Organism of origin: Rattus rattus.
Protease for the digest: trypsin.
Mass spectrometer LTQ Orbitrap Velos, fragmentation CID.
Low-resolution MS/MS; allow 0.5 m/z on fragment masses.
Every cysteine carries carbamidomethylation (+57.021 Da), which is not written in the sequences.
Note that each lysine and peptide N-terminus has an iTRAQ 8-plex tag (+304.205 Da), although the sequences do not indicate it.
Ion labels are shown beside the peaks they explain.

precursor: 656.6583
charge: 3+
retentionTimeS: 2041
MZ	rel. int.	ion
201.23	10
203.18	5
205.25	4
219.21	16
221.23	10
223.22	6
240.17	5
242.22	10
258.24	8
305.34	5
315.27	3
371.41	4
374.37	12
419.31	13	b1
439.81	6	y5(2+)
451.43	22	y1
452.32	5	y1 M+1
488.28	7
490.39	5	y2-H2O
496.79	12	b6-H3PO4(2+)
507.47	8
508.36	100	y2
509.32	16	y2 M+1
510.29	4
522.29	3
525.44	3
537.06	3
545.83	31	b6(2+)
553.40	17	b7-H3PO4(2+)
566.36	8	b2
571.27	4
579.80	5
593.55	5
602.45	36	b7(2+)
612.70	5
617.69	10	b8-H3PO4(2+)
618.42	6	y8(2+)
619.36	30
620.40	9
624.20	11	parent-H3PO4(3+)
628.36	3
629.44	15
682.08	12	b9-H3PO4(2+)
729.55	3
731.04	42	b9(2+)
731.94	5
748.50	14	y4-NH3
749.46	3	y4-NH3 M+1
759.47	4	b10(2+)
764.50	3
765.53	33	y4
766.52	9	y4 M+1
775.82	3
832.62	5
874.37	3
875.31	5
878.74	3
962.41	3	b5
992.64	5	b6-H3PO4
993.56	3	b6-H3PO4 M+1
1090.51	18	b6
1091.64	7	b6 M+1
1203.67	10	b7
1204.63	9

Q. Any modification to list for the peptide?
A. Yes. To report: phosphorylation on S3.

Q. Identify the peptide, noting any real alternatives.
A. NFS(ph)DNQLQEGK
Reliability: secure, 98%
Also possible: n/a

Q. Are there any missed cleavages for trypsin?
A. Zero missed sites.

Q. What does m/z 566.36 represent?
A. m/z 566.36 corresponds to b2, i.e. the first 2 residues (NF), charge 1+.